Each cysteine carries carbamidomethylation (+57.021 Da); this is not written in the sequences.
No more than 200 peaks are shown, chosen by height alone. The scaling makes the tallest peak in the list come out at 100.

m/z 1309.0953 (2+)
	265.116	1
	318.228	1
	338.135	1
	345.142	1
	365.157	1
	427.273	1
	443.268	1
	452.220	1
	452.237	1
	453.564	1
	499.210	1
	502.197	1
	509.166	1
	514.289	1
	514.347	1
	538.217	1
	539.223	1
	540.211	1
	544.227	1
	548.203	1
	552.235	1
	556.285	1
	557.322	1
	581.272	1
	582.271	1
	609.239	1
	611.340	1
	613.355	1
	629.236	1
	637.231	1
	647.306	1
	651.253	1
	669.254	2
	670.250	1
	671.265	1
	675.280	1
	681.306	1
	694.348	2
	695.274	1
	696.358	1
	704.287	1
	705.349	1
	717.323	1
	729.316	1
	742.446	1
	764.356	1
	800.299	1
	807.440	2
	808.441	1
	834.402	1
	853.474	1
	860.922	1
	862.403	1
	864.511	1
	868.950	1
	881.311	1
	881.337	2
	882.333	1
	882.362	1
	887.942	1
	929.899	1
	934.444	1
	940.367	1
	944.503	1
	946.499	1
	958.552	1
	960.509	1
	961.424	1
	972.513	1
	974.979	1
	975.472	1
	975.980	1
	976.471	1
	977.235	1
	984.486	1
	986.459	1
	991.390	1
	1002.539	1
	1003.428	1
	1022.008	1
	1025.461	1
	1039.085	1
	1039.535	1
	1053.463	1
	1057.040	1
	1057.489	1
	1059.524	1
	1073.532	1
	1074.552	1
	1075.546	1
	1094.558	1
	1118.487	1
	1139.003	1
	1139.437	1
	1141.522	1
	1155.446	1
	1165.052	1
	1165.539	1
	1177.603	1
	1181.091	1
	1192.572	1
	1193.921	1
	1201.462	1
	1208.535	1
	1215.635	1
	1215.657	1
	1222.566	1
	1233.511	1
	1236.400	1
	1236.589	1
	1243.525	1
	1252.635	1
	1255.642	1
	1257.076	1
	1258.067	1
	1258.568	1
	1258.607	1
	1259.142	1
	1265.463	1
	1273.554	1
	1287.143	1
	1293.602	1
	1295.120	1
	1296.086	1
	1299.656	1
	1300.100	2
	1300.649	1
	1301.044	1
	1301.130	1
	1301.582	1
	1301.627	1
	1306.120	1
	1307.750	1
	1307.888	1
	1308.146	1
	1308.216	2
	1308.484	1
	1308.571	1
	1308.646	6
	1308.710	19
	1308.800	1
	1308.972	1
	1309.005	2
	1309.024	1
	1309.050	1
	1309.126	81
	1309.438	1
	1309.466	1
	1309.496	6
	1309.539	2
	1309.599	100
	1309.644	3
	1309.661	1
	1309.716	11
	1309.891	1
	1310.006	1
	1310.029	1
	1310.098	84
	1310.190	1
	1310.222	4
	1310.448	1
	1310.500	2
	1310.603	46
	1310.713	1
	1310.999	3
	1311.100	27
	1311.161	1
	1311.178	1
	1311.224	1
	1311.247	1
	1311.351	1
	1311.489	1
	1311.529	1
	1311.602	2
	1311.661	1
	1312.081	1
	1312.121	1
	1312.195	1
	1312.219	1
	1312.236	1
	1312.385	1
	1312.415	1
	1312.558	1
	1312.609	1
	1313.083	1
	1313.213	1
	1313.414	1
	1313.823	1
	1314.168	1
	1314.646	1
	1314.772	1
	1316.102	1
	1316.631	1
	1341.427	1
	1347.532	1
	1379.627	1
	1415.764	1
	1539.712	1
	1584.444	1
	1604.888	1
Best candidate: AMSSYEPDQATSIYEHLIEYNR (probable, 90%)
Elemental formula: C114H169N29O40S
Mass error: -1.6 ppm
Share of listed intensity explained: 4%
Backbone bonds with an ion: 11 of 21
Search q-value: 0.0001
Protein match: RBR-type E3 ubiquitin transferase (B3G3Y7)
Protein positions: 168-189
Order not fixed by the main ion series: M2-Y5, P7-D8, Q9-I13, Y20-R22
Fragment matches:
* 807.44 = y6
* 1300.10 = p-H2O++
* 694.35 = y5
* 669.25 = b6
* 881.34 = b8
* 540.21 = b5
* 581.27 = y4
* 975.47 = y16++ isotope
* 338.14 = SSY internal
* 452.22 = y3
* 868.95 = y14++
* 1073.53 = y8
* 974.98 = y16++
* 944.50 = y7
* 882.33 = b8 isotope
* 1273.55 = y21++
* 651.25 = b6-H2O
* 808.44 = y6 isotope
* 975.98 = y16++ 2nd isotope
* 991.39 = b9-H2O
* 1236.59 = y9

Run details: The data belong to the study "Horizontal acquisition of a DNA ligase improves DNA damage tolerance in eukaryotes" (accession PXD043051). Sampled organism(s): Adineta vaga. Conditions of this sample: material: whole animal soluble protein extract. The digestion used trypsin. Spectra were acquired on timsTOF Pro.